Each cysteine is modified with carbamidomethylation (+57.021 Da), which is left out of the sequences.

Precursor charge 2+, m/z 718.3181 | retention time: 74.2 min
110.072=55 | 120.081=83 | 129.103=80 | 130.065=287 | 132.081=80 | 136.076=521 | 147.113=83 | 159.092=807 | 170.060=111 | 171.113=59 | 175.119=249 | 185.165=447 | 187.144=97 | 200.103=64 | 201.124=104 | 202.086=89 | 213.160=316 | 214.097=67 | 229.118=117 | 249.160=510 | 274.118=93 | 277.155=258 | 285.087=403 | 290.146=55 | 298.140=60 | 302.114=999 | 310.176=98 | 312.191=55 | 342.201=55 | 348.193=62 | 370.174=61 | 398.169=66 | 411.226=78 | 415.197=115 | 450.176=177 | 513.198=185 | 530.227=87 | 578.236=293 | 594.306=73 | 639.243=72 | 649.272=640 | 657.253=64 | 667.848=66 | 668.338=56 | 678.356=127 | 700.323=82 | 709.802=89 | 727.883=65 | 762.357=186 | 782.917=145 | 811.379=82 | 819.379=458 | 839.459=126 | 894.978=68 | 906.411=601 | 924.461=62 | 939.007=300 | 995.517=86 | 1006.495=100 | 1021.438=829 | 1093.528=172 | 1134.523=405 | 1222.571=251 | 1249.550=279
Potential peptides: {"WDIDSGLAQCDR": "confident, 99%"}
PTMs: only the fixed ones
Molecular formula: C59H90N18O22S
Theoretical neutral mass: 1434.6198 Da
Mass error: +1.3 ppm
Matched intensity: 52%
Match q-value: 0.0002
Taxon: Pristionchus pacificus
Observed mass: 1434.622 Da
Explained peaks:
ion	m/z
b2	302.114
y9	1021.438
imm W	159.092
y5	649.272
y8	906.411
y7	819.379
y10	1134.523
y4	578.236
y11	1249.550
y1	175.119
y6	762.357
y3	450.176
int. DI	229.118
b3	415.197
int. DI-CO	201.124
a2	274.118
prec-NH3 2+	709.802
b4	530.227
int. AQ	200.103
int. GL	171.113
y2	290.146

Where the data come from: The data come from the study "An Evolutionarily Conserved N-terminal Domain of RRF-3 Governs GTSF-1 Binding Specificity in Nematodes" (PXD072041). The study's record names Caenorhabditis briggsae and Pristionchus pacificus. Sample conditions: material: whole animals (gravid adults); genotype: wild type; treatment: IgG control (rabbit IgG); time: adult; extract: immunoprecipitation. Digestion protease: trypsin. Mass spectrometer Q Exactive Plus, fragmentation HCD.